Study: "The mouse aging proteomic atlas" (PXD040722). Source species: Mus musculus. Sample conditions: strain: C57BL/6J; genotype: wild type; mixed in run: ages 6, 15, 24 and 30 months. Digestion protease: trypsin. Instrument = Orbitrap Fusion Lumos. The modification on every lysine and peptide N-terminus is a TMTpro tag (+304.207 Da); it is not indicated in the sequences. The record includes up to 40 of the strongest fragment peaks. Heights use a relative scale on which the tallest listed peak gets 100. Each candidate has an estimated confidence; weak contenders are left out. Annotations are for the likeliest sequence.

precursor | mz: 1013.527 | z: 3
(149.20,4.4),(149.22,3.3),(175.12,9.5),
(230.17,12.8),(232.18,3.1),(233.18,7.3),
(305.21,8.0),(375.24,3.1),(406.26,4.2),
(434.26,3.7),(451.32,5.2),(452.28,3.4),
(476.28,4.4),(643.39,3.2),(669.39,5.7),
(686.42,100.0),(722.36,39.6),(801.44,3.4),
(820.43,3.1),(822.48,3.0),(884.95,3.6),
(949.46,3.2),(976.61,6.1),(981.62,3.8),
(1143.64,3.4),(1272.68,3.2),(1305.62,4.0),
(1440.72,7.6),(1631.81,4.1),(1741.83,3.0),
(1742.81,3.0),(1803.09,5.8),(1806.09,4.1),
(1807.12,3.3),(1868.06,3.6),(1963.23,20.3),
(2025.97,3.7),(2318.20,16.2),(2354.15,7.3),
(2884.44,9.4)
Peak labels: {"y6": 686.42, "b5": 722.36, "y1": 175.12, "tag ion": 305.21, "y6-NH3": 669.39, "y4": 476.28, "b1": 406.26, "b13": 2025.97, "y7": 801.44, "y3": 375.24, "internal-KEEE": 820.43}
Top candidate: TGSGDPKEEEEEELVDPLTTVR [90%]
Modifications: only the fixed ones; Theoretical neutral mass: 3037.5589 Da; Share of listed intensity explained: 53%; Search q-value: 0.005; Protein: Cytochrome b-c1 complex subunit 6, mitochondrial (Uqcrh, P99028); Residues: 11-32; Observed mass: 3037.559 Da; Specificity: one end was not made by the enzyme; Order not fixed by the main ion series: G2-D5, P6-E13, L14-V15, P17-L18, T20-V21